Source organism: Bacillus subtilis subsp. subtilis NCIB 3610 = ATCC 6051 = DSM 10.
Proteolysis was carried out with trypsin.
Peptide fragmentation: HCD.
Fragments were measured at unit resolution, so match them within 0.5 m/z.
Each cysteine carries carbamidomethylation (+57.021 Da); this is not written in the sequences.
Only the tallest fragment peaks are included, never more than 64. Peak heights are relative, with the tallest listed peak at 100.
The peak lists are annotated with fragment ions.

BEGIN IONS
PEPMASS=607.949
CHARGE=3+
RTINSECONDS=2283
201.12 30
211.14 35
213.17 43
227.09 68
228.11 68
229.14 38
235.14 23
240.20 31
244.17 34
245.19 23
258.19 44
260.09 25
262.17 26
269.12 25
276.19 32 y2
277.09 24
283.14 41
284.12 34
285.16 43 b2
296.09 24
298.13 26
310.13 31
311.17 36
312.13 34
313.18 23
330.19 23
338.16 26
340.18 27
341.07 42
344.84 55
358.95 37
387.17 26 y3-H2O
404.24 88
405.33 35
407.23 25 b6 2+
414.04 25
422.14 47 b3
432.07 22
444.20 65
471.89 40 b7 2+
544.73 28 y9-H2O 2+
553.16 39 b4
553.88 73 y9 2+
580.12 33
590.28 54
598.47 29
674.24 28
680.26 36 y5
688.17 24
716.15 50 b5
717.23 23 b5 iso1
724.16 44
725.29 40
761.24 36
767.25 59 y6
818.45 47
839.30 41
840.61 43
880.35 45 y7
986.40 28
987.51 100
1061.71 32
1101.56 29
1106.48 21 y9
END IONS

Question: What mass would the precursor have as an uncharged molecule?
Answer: 1820.825 Da, from (m/z − 1.00728) × 3.

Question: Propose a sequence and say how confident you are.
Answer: HFHMYPELSFQEEK
Assignment confidence: 99%